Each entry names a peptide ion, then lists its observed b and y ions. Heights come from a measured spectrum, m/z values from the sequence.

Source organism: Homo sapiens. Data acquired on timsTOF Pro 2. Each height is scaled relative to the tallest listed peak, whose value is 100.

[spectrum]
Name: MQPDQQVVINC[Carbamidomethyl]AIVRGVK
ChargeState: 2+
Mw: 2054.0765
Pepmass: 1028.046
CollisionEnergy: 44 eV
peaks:
{558.372, 71} = y5
{728.303, 51} = b6
{827.372, 100} = b7
{1016.567, 64} = y9
{1129.651, 52} = y10

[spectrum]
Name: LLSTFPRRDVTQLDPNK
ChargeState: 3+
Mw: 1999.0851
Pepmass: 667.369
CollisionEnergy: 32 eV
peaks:
{227.175, 9} = b2
{261.156, 5} = y2
{358.208, 40} = y3
{473.235, 5} = y4
{543.806, 15} = b9^2+
{586.320, 6} = y5
{593.315, 8} = y10^2+
{593.341, 11} = b10^2+
{707.894, 12} = b12^2+
{764.436, 12} = b13^2+
{815.426, 4} = y7
{815.477, 4} = b7
{821.949, 100} = b14^2+
{870.476, 8} = b15^2+
{887.466, 11} = y15^2+
{914.494, 6} = y8
{927.497, 15} = b16^2+
{944.008, 12} = y16^2+
{1029.521, 5} = y9

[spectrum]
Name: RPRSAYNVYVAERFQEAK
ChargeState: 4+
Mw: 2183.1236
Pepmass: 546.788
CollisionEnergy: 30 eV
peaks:
{218.150, 72} = y2
{347.193, 44} = y3
{423.222, 57} = b7^2+
{472.757, 100} = b8^2+
{489.754, 50} = y8^2+
{554.288, 30} = b9^2+
{603.823, 46} = b10^2+
{620.820, 33} = y10^2+
{622.320, 22} = y5
{670.354, 91} = y11^2+
{703.862, 31} = b12^2+
{727.375, 23} = y12^2+
{731.395, 49} = b6
{845.438, 19} = b7
{907.463, 59} = y7
{944.506, 28} = b8
{978.500, 57} = y8
{1077.569, 30} = y9
{1107.569, 19} = b9
{1240.632, 21} = y10

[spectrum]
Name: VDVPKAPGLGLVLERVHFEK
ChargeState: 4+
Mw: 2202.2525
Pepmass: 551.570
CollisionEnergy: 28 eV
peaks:
{215.103, 58} = b2
{276.155, 54} = y2
{314.171, 37} = b3
{411.224, 29} = b4
{423.224, 50} = y3
{439.261, 38} = b9^2+
{467.771, 28} = b10^2+
{529.293, 53} = y8^2+
{560.283, 48} = y4
{578.827, 64} = y9^2+
{610.356, 33} = b6
{635.369, 36} = y10^2+
{663.880, 52} = y11^2+
{720.422, 38} = y12^2+
{748.933, 42} = y13^2+
{764.430, 35} = b8
{797.459, 89} = y14^2+
{815.452, 36} = y6
{832.978, 100} = y15^2+
{877.514, 30} = b9
{897.025, 79} = y16^2+
{934.536, 46} = b10
{945.552, 69} = y17^2+
{1057.579, 24} = y8

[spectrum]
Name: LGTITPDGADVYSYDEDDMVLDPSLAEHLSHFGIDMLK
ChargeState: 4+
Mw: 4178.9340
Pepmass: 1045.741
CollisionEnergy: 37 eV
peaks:
{272.160, 33} = b3
{385.245, 41} = b4
{486.292, 52} = b5
{583.345, 28} = b6
{826.430, 38} = b9
{897.964, 52} = y16^2+
{941.457, 31} = b10
{955.477, 100} = y17^2+
{1012.019, 38} = y18^2+
{1040.526, 22} = b11
{1047.529, 21} = y9
{1061.554, 57} = y19^2+
{1127.074, 25} = y20^2+
{1184.587, 29} = y21^2+
{1203.589, 18} = b12
{1242.101, 34} = y22^2+
{1290.621, 44} = b13
{1306.622, 34} = y23^2+
{1364.136, 29} = y24^2+
{1453.685, 27} = b14
{1489.183, 19} = y26^2+
{1568.712, 48} = b15

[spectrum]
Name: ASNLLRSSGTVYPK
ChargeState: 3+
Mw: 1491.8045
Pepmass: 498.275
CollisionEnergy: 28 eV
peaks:
{244.166, 40} = y2
{328.198, 47} = b6^2+
{407.229, 56} = y3
{497.769, 75} = y9^2+
{499.287, 96} = b5
{554.311, 96} = y10^2+
{607.345, 51} = y5
{610.854, 48} = y11^2+
{664.366, 65} = y6
{667.875, 49} = y12^2+
{711.391, 100} = y13^2+
{751.398, 48} = y7
{829.453, 56} = b8
{838.430, 50} = y8
{886.474, 50} = b9

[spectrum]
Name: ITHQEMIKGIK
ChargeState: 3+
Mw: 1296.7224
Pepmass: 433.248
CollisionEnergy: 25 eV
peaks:
{215.139, 53} = b2
{260.197, 38} = y2
{317.218, 35} = y3
{352.198, 34} = b3
{445.313, 48} = y4
{473.773, 49} = y8^2+
{542.303, 100} = y9^2+
{558.397, 37} = y5
{576.316, 73} = b10^2+
{592.826, 42} = y10^2+
{609.299, 5} = b5
{740.340, 46} = b6
{818.480, 40} = y7
{946.539, 26} = y8
{1038.540, 38} = b9

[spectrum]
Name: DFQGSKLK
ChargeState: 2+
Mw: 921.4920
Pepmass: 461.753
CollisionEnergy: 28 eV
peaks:
{260.197, 35} = y2
{263.103, 43} = b2
{475.324, 19} = y4
{532.345, 100} = y5
{660.404, 61} = y6

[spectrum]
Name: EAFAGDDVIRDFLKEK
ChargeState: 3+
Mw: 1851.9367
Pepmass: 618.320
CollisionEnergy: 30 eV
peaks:
{276.155, 21} = y2
{348.155, 12} = b3
{404.250, 14} = y3
{419.193, 16} = b4
{468.269, 25} = y7^2+
{524.811, 21} = y8^2+
{574.345, 21} = y9^2+
{631.859, 16} = y10^2+
{664.403, 8} = y5
{689.372, 18} = y11^2+
{706.268, 8} = b7
{717.883, 100} = y12^2+
{753.402, 96} = y13^2+
{779.430, 17} = y6
{789.402, 13} = b14^2+
{826.936, 72} = y14^2+
{862.454, 23} = y15^2+
{935.531, 6} = y7
{1048.615, 11} = y8
{1377.737, 8} = y11

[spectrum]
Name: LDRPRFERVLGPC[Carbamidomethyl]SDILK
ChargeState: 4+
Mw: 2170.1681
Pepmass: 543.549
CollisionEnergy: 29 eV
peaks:
{260.197, 40} = y2
{288.174, 39} = y5^2+
{319.690, 35} = b5^2+
{373.281, 39} = y3
{385.219, 29} = b3
{482.272, 51} = b4
{488.308, 19} = y4
{575.340, 41} = y5
{629.353, 40} = y11^2+
{670.383, 46} = b11^2+
{718.910, 28} = b12^2+
{735.371, 16} = y6
{767.408, 25} = y13^2+
{832.423, 34} = y7
{842.441, 8} = b14^2+
{845.459, 24} = y14^2+
{889.445, 15} = y8
{899.954, 100} = b15^2+
{914.484, 18} = b7
{956.497, 88} = b16^2+
{1002.529, 13} = y9

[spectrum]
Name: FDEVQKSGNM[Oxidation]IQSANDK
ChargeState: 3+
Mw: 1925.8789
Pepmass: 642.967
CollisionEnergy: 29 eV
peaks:
{263.103, 54} = b2
{392.145, 100} = b3
{446.214, 29} = b8^2+
{491.214, 39} = b4
{662.310, 39} = y6
{718.844, 69} = y13^2+
{768.378, 4} = y14^2+
{832.899, 32} = y15^2+
{833.380, 38} = b15^2+
{834.399, 48} = b7
{890.413, 49} = y16^2+
{890.894, 36} = b16^2+
{891.421, 39} = b8

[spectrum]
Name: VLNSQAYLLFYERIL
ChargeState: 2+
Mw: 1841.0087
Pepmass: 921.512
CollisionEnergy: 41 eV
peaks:
{213.160, 41} = b2
{327.203, 56} = b3
{401.287, 100} = y3
{414.235, 12} = b4
{530.330, 77} = y4
{542.293, 68} = b5
{613.330, 50} = b6
{693.393, 94} = y5
{776.394, 45} = b7
{840.461, 85} = y6
{889.478, 69} = b8
{953.545, 67} = y7
{1002.562, 30} = b9
{1066.630, 45} = y8
{1149.630, 43} = b10
{1229.693, 60} = y9
{1300.730, 6} = y10
{1428.789, 5} = y11
{1515.821, 40} = y12
{1629.864, 10} = y13

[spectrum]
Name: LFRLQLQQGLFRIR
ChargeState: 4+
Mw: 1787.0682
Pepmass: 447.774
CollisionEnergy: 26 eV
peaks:
{381.243, 62} = y6^2+
{417.261, 39} = b3
{444.304, 48} = y3
{445.272, 64} = y7^2+
{509.301, 100} = y8^2+
{591.373, 48} = y4
{629.873, 56} = y10^2+
{658.404, 19} = b5
{761.478, 25} = y6
{771.488, 28} = b6